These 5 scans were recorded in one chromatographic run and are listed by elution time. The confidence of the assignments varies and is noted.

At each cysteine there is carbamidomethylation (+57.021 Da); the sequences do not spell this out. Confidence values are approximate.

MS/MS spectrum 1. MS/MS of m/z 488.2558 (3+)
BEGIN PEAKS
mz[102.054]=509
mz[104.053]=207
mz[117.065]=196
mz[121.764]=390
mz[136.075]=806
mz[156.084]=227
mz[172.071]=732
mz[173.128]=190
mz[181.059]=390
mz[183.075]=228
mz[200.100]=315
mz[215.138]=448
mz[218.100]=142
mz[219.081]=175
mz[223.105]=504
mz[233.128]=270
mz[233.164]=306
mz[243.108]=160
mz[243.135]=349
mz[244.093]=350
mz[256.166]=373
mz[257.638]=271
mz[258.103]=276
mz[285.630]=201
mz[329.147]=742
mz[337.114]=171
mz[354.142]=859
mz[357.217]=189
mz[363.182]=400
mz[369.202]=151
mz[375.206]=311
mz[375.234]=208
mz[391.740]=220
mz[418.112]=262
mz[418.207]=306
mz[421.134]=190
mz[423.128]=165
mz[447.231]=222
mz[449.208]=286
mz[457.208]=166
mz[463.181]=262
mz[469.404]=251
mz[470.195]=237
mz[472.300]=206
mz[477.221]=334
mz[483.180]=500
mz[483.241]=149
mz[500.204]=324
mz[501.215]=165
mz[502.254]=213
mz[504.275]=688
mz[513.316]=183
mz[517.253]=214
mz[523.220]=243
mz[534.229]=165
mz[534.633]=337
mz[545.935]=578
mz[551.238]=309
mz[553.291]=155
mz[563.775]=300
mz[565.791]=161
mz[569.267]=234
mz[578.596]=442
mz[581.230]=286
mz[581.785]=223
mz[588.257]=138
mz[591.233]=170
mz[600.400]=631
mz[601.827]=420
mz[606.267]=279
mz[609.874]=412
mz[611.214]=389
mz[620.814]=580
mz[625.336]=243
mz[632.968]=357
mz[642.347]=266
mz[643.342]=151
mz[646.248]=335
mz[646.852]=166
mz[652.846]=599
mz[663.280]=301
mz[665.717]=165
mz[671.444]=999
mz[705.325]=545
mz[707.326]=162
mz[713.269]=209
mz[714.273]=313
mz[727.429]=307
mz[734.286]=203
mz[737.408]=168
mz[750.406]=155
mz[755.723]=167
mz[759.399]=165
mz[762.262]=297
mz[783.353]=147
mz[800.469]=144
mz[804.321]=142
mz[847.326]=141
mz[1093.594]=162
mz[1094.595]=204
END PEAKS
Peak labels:
mz,ion
671.444,y6
354.142,b3-NH3
136.075,imm Y
172.071,b1
600.400,y5
102.054,imm E
483.180,b4-NH3
601.827,y10-H2O²⁺
646.248,b5-NH3
500.204,b4
663.280,b5
391.740,y7-H2O²⁺
357.217,y3-NH3
243.108,b2
Putative IDs: {"[Carbamyl]-QAQEYEALLNIK": "90%"}
Chemical formula: C64H103N17O22 | Theoretical neutral mass: 1461.7464 Da | Precursor error: -0.5 ppm | Intensity explained: 23% | Species: Homo sapiens | Precursor neutral mass: 1461.746 Da

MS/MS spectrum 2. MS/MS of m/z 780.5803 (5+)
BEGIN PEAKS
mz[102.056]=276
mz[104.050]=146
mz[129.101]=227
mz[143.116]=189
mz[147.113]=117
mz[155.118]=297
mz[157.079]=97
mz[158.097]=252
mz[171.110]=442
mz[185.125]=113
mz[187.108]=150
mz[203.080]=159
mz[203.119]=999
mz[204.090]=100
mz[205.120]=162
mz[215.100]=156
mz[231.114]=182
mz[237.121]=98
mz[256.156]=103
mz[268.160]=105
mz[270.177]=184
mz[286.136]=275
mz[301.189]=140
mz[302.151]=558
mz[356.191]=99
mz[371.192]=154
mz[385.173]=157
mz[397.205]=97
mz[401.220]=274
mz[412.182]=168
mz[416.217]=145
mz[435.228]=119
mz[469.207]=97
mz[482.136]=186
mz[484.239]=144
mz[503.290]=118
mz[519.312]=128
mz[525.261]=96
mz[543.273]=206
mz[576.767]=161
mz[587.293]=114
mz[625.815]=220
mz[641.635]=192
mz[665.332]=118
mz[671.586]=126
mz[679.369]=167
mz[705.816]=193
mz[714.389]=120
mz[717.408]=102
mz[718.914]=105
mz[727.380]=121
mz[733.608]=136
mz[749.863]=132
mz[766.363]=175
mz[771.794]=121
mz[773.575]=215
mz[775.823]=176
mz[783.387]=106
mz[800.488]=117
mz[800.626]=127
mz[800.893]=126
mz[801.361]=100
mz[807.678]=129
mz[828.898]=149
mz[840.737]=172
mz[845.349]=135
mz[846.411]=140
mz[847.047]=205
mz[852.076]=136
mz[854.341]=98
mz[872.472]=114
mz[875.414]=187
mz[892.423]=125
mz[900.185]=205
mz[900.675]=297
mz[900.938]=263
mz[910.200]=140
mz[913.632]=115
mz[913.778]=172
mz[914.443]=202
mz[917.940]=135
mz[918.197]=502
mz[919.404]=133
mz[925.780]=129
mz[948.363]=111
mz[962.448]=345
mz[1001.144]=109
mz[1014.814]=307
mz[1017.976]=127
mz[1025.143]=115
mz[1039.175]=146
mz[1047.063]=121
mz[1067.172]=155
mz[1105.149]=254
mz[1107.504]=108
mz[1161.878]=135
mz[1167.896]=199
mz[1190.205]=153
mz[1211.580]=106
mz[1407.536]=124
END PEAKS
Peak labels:
mz,ion
203.119,a2
302.151,b3
102.056,imm E
401.220,b4
129.101,y1-H2O
705.816,y12²⁺
231.114,b2
766.363,y7-NH3
1067.172,y30³⁺
104.050,imm M
484.239,y4
1017.976,y18²⁺
147.113,y1
587.293,b6
783.387,y7
397.205,y3
Putative IDs: {"VMAVDALASSHPLSTPASEINTPAQISELFDAISYSK plus a calcium ion in place of two protons (+37.947 Da), site not determined": "40%"}
Precursor neutral mass: 3897.865 Da

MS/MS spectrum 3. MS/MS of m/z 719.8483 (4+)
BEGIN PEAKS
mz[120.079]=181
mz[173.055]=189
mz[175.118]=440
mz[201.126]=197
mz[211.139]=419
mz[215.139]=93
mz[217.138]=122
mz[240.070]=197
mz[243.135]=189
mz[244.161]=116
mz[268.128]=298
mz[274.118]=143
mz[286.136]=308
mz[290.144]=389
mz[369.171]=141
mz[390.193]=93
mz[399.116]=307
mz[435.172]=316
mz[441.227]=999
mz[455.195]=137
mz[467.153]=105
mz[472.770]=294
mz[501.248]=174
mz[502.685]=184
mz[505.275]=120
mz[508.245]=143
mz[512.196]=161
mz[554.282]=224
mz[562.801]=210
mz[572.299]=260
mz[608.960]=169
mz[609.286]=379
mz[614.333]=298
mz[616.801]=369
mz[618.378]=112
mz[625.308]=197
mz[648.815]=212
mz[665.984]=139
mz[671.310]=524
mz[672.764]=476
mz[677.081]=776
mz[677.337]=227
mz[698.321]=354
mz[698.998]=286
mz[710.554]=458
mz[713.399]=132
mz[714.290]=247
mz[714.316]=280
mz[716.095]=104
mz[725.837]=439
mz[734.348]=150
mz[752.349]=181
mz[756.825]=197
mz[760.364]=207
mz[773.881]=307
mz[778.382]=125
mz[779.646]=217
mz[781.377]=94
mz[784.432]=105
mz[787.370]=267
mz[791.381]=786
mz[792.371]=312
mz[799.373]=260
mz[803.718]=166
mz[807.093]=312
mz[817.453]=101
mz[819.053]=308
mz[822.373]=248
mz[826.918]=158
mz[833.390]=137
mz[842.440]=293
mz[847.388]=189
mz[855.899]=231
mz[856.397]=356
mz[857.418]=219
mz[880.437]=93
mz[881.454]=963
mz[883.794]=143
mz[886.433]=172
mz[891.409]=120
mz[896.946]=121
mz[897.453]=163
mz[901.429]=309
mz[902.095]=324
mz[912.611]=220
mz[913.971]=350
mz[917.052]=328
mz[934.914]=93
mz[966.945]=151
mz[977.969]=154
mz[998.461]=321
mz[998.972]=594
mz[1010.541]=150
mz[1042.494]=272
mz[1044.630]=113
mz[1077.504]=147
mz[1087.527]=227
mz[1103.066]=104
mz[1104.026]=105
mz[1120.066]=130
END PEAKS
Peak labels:
mz,ion
441.227,y7²⁺
881.454,y7
671.310,y5
175.118,y1
290.144,y2
902.095,y22³⁺
998.461,b17²⁺
286.136,b3
268.128,b3-H2O
173.055,b2
120.079,imm F
501.248,LVQC internal
826.918,y13²⁺
508.245,y4
1120.066,y18²⁺
505.275,y8²⁺
Putative IDs: {"GDLENAFLNLVQCIQNKPLYFADR with a calcium ion in place of two protons (+37.947 Da); the site is not settled": "40%"}
Precursor neutral mass: 2875.364 Da

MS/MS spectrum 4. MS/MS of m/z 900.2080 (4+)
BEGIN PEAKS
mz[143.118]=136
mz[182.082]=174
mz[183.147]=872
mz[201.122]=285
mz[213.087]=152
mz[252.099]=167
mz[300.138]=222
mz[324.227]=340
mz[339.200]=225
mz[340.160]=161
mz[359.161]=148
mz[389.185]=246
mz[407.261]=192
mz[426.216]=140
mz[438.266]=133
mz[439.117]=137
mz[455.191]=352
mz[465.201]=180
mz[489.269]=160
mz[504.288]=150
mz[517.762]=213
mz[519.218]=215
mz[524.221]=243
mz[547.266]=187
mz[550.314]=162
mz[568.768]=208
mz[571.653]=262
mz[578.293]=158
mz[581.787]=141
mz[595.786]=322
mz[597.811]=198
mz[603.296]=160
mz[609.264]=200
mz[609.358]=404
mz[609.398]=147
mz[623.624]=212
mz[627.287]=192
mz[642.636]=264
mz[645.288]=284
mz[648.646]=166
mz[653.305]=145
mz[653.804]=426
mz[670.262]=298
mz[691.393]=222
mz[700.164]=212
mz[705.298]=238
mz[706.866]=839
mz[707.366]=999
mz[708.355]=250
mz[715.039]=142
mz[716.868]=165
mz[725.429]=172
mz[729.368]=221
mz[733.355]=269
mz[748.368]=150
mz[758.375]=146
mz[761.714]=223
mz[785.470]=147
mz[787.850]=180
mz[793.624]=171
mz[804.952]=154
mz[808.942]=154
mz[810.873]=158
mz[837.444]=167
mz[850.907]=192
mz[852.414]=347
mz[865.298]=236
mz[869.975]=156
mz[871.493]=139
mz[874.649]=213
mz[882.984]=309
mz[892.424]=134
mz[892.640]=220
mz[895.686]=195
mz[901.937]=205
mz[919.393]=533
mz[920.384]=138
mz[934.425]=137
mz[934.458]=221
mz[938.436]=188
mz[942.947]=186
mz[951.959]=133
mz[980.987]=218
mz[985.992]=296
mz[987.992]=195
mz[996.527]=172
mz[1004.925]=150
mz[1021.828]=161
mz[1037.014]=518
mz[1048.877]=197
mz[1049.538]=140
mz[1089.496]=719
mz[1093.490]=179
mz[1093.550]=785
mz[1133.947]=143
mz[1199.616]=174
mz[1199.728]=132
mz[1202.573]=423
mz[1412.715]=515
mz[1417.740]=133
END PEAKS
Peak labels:
mz,ion
707.366,y12²⁺ iso1
706.866,y12²⁺
1093.550,b21²⁺
1089.496,y9
919.393,y7
1037.014,b20²⁺
1412.715,y12
1202.573,y10
609.358,PLLGID internal
455.191,PNQD internal
324.227,LIP internal
595.786,b11²⁺
524.221,WEHA internal
705.298,y5
339.200,PLQ internal
691.393,b7
519.218,y4
850.907,b16²⁺
942.947,b18-H2O²⁺
182.082,y1
340.160,PNQ internal
758.375,b14²⁺
653.305,b12²⁺
426.216,b8²⁺
892.424,b17-H2O²⁺
951.959,b18²⁺
Putative IDs: {"GHLQIAACPNQDPLQGTTGLIPLLGIDVWEHAY": "90%"}
Chemical formula: C162H249N43O48S | Theoretical neutral mass: 3596.8086 Da | Precursor error: -1.6 ppm | Intensity explained: 38% | Species: Homo sapiens | Precursor neutral mass: 3596.803 Da

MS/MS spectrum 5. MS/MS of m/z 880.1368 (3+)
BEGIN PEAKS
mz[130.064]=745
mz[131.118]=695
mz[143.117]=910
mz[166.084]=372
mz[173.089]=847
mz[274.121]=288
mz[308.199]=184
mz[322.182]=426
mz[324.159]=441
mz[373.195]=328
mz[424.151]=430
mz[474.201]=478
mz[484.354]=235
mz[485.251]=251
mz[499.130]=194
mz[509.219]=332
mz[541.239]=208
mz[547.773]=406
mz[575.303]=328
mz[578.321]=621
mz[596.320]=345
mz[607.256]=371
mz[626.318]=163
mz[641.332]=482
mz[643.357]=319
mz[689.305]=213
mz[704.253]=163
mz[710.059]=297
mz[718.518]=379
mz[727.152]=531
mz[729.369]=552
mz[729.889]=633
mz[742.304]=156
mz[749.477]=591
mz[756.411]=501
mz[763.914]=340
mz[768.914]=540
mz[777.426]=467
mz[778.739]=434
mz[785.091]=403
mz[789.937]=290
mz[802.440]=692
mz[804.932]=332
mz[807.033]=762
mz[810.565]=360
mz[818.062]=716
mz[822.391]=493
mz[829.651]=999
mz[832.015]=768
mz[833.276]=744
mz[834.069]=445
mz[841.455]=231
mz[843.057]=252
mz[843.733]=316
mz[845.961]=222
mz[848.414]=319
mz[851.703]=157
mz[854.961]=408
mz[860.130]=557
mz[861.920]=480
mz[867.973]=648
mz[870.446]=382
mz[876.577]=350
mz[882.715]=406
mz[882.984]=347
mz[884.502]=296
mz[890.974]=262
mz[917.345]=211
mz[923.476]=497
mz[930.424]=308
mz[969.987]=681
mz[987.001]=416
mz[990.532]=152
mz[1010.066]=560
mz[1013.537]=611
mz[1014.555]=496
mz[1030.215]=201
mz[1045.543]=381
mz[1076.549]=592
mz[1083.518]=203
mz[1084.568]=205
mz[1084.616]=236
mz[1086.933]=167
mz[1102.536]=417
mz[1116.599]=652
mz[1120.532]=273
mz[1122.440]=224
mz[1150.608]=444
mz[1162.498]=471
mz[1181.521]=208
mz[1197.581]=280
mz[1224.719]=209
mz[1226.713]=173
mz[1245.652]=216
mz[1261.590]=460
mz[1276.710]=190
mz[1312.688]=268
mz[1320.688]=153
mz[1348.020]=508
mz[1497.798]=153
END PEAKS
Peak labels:
mz,ion
1013.537,y9
768.914,b14-H2O²⁺
641.332,y5
1150.608,b22-NH3²⁺
322.182,y2
854.961,b16-H2O²⁺
804.932,b15-NH3²⁺
373.195,b4
643.357,b6
884.502,b8
890.974,b17-NH3²⁺
841.455,y7
1245.652,y23-NH3²⁺
1224.719,b11
1084.568,y10
990.532,b19-H2O²⁺
Putative IDs: {"MAGLK[Carbamyl]VLQLINDNTATALSYGVFR": "35%"}
Precursor neutral mass: 2637.389 Da

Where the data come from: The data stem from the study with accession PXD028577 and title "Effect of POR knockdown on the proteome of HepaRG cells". The biological source of the sample is Homo sapiens. Proteomic effects of CRISPR/Cas9-mediated POR knockdown in the human hepatic cell line HepaRG were studied. Two independent POR knockdown lines were compared with a vector control line using label-free LC-MS/MS, with three biological replicates each. Experimental condition: strain: HepaRG; material: differentiated HepaRG cells. Proteins were digested with trypsin. Spectra were acquired on 6550 iFunnel Q-TOF LC/MS.